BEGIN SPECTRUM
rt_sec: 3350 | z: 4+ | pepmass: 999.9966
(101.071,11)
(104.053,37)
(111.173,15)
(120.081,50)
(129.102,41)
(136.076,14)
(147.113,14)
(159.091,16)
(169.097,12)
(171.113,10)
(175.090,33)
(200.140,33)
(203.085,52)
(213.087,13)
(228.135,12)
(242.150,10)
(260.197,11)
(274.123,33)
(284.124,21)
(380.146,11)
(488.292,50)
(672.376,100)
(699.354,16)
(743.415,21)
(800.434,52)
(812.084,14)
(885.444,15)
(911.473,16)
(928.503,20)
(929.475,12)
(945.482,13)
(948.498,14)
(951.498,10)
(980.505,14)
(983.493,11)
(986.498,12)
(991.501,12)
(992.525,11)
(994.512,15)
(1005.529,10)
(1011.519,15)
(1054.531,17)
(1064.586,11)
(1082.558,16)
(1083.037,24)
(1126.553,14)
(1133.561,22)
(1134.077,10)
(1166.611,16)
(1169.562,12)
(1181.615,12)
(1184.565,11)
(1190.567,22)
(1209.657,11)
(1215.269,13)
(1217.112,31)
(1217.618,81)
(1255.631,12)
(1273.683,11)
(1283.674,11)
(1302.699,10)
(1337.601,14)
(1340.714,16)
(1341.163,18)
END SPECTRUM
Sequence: YDTLVGALSNNAVDMPATGFAMGDAVITHLIEQTPHAR
Match probability: 0.60
Peaks accounted for:
951.498	y8
1064.586	y9
1302.699	y11
980.505	y18 2+
1082.558	y20 2+
1217.112	y23 2+
380.146	b3
101.071	immonium Q
104.053	immonium M
120.081	immonium F
136.076	immonium Y
1217.618	y23 2+ iso1

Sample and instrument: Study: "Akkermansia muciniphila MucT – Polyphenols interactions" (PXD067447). Species: Akkermansia muciniphila ATCC BAA-835. Sample details: strain: MucT (ATCC BAA-835); material: cells; medium: basal medium; treatment: vehicle control; time: 21 h. Proteolytic enzyme: trypsin. Fragmentation was carried out by HCD, with Orbitrap Exploris 480 as the instrument.